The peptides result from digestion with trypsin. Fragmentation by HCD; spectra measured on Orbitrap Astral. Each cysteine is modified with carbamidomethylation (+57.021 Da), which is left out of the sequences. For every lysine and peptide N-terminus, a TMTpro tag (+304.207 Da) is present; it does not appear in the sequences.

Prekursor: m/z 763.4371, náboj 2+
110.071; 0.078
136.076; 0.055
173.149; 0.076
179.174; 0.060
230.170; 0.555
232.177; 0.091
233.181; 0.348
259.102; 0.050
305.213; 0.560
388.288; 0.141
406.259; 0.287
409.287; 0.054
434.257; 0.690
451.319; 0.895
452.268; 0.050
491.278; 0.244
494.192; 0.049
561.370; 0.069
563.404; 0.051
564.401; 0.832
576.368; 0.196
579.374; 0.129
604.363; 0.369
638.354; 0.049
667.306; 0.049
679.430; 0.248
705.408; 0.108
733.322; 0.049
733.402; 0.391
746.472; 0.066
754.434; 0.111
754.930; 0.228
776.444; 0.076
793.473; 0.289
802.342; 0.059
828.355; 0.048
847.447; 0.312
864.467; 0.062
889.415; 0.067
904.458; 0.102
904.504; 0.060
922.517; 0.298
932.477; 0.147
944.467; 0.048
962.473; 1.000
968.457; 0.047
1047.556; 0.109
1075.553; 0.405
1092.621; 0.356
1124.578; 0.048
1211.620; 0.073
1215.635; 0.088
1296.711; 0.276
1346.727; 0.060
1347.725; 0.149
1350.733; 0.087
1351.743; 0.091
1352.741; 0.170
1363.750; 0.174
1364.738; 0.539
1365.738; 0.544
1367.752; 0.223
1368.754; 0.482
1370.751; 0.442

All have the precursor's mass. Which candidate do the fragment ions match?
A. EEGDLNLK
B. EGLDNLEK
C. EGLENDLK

C

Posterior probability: 0.99
Peak annotations: 305.21 = tag ion, 406.26 = a1, 434.26 = b1, 451.32 = y1, 491.28 = b2, 564.40 = y2, 576.37 = a3, 604.36 = b3, 679.43 = y3, 705.41 = a4, 733.40 = b4, 754.43 = prec-H2O 2+, 754.93 = prec-NH3 2+, 776.44 = y4-NH3, 793.47 = y4, 847.45 = b5, 904.50 = y5-H2O, 922.52 = y5, 944.47 = b6-H2O, 962.47 = b6, 1047.56 = a7, 1075.55 = b7, 1092.62 = y7